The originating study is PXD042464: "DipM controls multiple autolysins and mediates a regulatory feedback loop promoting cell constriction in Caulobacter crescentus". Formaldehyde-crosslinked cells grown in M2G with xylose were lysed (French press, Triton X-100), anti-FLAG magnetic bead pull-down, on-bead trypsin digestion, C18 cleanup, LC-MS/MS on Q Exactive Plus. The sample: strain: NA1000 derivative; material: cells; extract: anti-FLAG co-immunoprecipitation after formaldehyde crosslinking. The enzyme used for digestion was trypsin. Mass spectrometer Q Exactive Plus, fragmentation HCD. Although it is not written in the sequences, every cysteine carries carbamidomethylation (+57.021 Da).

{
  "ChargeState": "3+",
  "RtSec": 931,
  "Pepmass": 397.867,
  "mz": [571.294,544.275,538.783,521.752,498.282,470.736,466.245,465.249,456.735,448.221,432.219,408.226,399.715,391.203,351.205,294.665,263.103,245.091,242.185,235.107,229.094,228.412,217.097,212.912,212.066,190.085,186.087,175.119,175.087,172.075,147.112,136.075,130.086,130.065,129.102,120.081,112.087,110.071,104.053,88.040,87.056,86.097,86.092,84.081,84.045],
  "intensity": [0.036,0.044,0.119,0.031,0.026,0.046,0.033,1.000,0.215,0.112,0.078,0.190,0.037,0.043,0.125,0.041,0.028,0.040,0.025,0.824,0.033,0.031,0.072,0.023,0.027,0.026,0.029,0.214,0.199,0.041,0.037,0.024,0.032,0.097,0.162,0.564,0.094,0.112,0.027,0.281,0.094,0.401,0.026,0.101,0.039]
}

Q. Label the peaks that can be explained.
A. 84.05 is E-H2O immonium | 86.10 is L/I immonium | 87.06 is N immonium | 88.04 is a1 | 112.09 is R-NH3 immonium | 120.08 is F immonium | 175.12 is y1 | 229.09 is internal NN | 235.11 is a2 | 245.09 is b2-H2O | 263.10 is b2 | 294.67 is y4^2 | 351.21 is y5^2 | 399.72 is y6-NH3^2 | 408.23 is y6^2 | 432.22 is y3 | 456.74 is y7-NH3^2 | 465.25 is y7^2 | 538.78 is y8^2 | 571.29 is y4-NH3

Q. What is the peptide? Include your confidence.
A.
* DFNNLRQER (near certain, 99%)

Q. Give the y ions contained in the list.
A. y1, y3, y4, y5, y6, y7 and y8.

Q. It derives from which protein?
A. Imidazolonepropionase related amidohydrolase (CCNA_02051, A0A0H3C8U8), residues 347 to 355.

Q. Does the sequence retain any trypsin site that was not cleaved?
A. 1 missed: after R6.